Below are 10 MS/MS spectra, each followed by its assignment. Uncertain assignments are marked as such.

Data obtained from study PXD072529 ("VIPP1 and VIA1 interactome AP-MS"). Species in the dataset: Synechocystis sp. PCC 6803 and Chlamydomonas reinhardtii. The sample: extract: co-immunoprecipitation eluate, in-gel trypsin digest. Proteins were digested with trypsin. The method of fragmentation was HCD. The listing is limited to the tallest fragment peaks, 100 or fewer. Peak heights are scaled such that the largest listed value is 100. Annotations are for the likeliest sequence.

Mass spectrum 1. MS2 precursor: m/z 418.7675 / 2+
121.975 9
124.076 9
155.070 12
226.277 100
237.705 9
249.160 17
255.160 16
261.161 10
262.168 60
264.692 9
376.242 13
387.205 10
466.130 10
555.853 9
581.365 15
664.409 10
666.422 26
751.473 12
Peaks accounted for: none made
ID: no reliable match

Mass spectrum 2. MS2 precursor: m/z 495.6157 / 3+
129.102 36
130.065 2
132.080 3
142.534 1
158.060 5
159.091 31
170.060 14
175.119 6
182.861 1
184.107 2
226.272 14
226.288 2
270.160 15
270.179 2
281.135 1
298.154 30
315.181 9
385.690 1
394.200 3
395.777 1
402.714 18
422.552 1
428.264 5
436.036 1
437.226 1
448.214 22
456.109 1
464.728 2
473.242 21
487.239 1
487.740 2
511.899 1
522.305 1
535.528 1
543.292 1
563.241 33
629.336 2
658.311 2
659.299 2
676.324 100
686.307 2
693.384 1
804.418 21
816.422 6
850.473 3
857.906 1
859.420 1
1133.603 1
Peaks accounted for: none made
ID: not identified

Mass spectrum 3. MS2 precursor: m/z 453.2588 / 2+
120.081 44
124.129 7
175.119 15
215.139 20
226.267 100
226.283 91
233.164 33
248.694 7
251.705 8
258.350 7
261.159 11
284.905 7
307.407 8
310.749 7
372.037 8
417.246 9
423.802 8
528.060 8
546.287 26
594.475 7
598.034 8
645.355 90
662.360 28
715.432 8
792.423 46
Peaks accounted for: {"y1": 175.119, "y3": 417.246, "y4": 546.287, "y5": 645.355, "y6": 792.423, "b2": 261.159, "a2": 233.164, "Imm-F": 120.081}
ID: IFVEIER [95%]
Error: +1.4 ppm
Share of listed intensity explained: 45%
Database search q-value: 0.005

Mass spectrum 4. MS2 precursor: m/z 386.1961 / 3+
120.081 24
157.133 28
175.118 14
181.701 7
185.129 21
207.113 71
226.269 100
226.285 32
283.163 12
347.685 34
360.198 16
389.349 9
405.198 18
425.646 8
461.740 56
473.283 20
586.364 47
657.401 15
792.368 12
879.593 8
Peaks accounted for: {"y1": 175.118, "y4(2+)": 283.163, "y5(2+)": 347.685, "y6(2+)": 405.198, "y7(2+)": 461.740, "y6-17": 792.368, "a2": 207.113, "Imm-F": 120.081}
ID: SFIDEAYRR [98%]
Error: -0.7 ppm
Share of listed intensity explained: 43%
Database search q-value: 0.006

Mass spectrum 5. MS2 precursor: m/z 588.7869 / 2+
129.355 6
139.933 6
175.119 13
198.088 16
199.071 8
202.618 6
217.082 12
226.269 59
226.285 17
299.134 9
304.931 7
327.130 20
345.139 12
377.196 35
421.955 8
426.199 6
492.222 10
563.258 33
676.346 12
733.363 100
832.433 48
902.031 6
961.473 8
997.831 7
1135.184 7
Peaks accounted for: none made
ID: no reliable match

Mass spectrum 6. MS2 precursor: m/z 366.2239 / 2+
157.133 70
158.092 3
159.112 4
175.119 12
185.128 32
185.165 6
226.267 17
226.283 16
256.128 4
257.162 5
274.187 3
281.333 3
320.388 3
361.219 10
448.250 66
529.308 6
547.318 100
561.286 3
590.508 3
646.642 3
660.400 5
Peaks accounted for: {"y1": 175.119, "y2": 274.187, "y3": 361.219, "y5": 547.318, "b2": 185.128, "y1-17": 158.092, "y2-17": 257.162, "y5-18": 529.308, "a2": 157.133}
ID: LASVSVR [65%]

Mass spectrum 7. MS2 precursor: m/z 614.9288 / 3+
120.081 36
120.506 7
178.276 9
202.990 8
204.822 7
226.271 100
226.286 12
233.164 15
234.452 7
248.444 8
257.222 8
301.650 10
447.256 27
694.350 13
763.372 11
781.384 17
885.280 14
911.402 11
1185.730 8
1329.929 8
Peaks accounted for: none made
ID: unassigned

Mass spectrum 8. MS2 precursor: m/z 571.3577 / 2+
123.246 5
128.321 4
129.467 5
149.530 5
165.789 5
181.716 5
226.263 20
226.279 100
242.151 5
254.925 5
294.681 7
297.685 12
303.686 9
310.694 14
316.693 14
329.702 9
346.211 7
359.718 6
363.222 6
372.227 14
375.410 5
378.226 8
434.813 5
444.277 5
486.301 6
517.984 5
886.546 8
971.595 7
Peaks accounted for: none made
ID: unknown

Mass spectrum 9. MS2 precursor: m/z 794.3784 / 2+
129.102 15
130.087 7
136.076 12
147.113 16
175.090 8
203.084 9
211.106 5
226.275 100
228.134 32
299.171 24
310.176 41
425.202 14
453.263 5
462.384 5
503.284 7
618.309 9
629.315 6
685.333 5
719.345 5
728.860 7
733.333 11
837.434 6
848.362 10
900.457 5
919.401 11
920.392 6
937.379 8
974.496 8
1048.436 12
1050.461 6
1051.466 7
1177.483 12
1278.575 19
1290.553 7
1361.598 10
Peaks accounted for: none made
ID: unassigned

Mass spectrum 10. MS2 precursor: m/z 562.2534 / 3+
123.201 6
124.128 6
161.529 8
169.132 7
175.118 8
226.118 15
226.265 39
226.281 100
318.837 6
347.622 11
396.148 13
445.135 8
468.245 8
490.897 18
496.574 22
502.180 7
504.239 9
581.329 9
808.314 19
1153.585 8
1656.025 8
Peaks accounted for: none made
ID: no peptide assigned